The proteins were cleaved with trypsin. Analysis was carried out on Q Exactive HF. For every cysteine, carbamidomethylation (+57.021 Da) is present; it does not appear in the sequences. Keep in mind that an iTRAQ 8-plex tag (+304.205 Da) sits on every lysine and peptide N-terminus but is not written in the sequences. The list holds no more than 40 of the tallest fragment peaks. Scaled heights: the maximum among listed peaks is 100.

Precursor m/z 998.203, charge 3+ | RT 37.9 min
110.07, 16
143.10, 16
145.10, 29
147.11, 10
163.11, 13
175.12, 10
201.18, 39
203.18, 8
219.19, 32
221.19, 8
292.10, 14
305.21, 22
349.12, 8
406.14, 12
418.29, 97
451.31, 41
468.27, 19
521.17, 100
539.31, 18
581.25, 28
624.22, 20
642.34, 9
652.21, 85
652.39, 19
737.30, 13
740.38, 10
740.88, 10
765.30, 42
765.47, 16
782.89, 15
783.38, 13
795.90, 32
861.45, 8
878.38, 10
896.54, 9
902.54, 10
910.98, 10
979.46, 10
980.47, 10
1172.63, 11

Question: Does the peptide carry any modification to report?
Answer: Negative.

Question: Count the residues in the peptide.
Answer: Its length is 21 residues.

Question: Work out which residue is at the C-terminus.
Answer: K, lysine.

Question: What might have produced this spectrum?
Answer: YAILHHEDSHTIVFESGTSIK
Confidence: 99%

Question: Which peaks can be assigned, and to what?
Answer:
y1: 451.31
y6: 896.54
y8: 1172.63
b1: 468.27
b2: 539.31
b3: 652.39
b4: 765.47
b5: 902.54
b8^2: 642.34
b12^2: 861.45
b13^2: 910.98
b11-H2O^2: 795.90
Imm-H: 110.07
tag ion: 305.21

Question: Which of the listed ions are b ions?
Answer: b1, b2, b3, b4, b5, b8, b12 and b13.

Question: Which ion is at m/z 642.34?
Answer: For m/z 642.34, the assignment is b8^2: the first 8 residues (YAILHHED), charge 2+.